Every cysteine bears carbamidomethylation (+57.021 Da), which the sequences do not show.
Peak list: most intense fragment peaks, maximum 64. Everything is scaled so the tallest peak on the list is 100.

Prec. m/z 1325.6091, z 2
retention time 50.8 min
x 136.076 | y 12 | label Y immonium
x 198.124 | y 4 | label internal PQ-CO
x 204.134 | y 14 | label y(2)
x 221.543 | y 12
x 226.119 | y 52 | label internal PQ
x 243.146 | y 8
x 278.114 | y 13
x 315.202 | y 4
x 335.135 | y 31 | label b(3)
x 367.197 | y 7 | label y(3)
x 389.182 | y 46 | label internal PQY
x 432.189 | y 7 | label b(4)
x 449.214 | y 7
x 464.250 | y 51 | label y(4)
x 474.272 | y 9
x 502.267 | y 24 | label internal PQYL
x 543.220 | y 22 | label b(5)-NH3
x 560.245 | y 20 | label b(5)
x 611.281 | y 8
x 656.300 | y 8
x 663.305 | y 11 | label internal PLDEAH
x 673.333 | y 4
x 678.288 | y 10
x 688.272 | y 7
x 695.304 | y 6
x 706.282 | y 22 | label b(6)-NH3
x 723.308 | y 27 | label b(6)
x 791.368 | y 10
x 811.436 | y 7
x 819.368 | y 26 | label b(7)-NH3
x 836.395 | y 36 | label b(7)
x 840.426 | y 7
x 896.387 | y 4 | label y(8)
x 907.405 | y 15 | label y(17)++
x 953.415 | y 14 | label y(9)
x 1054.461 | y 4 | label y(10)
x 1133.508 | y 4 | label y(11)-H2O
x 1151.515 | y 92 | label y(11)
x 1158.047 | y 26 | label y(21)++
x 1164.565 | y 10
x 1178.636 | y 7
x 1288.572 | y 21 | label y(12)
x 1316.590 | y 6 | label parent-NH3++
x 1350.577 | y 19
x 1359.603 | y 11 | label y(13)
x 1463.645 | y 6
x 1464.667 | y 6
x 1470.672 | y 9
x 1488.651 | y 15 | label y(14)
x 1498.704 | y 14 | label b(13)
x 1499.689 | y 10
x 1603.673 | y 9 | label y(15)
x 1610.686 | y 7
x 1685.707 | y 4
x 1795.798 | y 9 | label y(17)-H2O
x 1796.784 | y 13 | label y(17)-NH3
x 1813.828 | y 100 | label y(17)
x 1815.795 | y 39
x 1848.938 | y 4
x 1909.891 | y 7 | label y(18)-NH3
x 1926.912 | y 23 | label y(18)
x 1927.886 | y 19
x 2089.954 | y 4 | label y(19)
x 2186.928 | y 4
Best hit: YGNPQYLPLDEAHPTGGCTNPYGK via the M+1 peak, good
Modified residues: only the fixed ones; Chemical formula: C117H169N31O38S; Calculated monoisotopic mass: 2648.1966 Da; Protein match: UDP-glucose 4-epimerase (GALE, Q14376); Residues: 136-159

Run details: The sample was sourced from Homo sapiens. Recorded for this sample: material: liver tissue; method: LC-MS/MS, Q Exactive HF. Fragmentation method: HCD.